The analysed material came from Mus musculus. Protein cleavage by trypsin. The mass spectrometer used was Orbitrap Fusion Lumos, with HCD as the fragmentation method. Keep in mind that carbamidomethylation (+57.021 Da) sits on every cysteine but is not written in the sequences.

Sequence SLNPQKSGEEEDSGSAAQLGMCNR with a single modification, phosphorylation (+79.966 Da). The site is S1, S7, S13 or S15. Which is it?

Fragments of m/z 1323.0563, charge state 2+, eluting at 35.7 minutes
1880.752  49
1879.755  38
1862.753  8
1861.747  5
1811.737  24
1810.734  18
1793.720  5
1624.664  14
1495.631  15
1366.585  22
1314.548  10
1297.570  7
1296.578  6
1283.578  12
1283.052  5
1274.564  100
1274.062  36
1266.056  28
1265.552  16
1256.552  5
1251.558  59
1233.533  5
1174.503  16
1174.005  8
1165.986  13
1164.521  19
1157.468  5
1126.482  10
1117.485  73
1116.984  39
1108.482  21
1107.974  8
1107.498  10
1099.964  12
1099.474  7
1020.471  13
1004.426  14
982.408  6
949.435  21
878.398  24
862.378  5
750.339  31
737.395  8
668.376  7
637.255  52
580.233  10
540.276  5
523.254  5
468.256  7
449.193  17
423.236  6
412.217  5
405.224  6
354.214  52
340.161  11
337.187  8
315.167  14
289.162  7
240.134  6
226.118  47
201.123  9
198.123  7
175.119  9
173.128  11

Modified at S7: SLNPQKS(+79.97)GEEEDSGSAAQLGMCNR. Ion(s) b2 at 201.123, b3 at 315.167 and b6 at 668.376: match for S7, no match for S1. On the basis of y12 at 1251.558, y13 at 1366.585 and y17 at 1810.734, the site that fits is S7, not S13. The modification must be on S7, not on S15, to fit y11 at 1164.521, y12 at 1251.558 and y13 at 1366.585.

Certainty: very strong, 99%
Interpreted peaks: 175.119 y1, 289.162 y2, 449.193 y3, 580.233 y4, 637.255 y5, 750.339 y6, 878.398 y7, 949.435 y8, 1020.471 y9, 1107.498 y10, 1164.521 y11, 1251.558 y12, 1366.585 y13, 1495.631 y14, 1624.664 y15, 1810.734 y17, 201.123 b2, 315.167 b3, 412.217 b4, 540.276 b5, 668.376 b6, 1793.720 y17-NH3, 1879.755 y18-H3PO4, 1116.984 y21-H3PO4^2, 1157.468 y21-NH3^2, 1174.005 y22-H3PO4^2, 523.254 b5-NH3, 737.395 b7-H3PO4, 1296.578 b12-H3PO4, 173.128 a2, 1274.062 precursor-H3PO4^2, 1314.548 precursor-NH3^2, 198.123 PQ-CO internal, 226.118 PQ internal, 340.161 NPQ internal, 354.214 PQK internal, 468.256 NPQK internal, 1117.485 y21-H3PO4^2 13C, 1174.503 y22-H3PO4^2 13C, 1274.564 precursor-H3PO4^2 13C, 1811.737 y17 13C, 1880.752 y18-H3PO4 13C